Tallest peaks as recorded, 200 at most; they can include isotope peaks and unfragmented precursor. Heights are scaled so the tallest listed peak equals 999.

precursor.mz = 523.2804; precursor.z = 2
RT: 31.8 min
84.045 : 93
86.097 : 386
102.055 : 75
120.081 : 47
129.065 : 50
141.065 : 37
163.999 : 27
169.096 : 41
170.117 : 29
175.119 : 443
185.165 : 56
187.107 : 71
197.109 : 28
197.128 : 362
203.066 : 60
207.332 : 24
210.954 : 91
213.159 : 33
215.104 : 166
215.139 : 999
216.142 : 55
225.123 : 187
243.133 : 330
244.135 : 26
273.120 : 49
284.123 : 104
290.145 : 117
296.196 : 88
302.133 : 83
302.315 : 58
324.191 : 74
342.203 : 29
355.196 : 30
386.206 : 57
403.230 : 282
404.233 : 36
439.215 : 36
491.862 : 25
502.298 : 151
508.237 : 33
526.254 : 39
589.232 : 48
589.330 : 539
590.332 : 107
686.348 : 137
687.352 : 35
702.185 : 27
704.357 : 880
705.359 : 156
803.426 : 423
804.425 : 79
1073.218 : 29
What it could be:
1. ELVDSVLDR	very strong, 99%
Modifications: none
Precursor mass error: +1.1 ppm
Bond coverage: 7 of 8
Residues the ladder does not order: E1-L2
Explained peaks: 84.045 is imm E-H2O, 86.097 is imm L/I, 102.055 is a(1), 169.096 is SV-H2O internal, 175.119 is y(1), 185.165 is LV-CO internal, 187.107 is SV internal, 203.066 is DS internal, 213.159 is LV internal, 215.104 is VD internal, 215.139 is a(2), 216.142 is a(2) iso1, 225.123 is b(2)-H2O, 243.133 is b(2), 244.135 is b(2) iso1, 273.120 is y(2)-NH3, 284.123 is VDS-H2O internal, 290.145 is y(2), 302.133 is VDS internal, 324.191 is b(3)-H2O, 342.203 is b(3), 386.206 is y(3)-NH3, 403.230 is y(3), 404.233 is y(3) iso1, 439.215 is b(4)-H2O, 502.298 is y(4), 526.254 is b(5)-H2O, 589.330 is y(5), 590.332 is y(5) iso1, 686.348 is y(6)-H2O, 687.352 is y(6)-H2O iso1, 704.357 is y(6), 705.359 is y(6) iso1, 803.426 is y(7), 804.425 is y(7) iso1

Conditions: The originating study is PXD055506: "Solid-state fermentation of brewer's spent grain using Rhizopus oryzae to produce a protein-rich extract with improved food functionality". Species in the dataset: Hordeum vulgare and Rhizopus arrhizus. Sample details: treatment: solid-state fermentation with Rhizopus oryzae; material: brewer's spent grain. Digestion: trypsin. For these measurements the instrument was Q Exactive HF and fragmentation was done by HCD.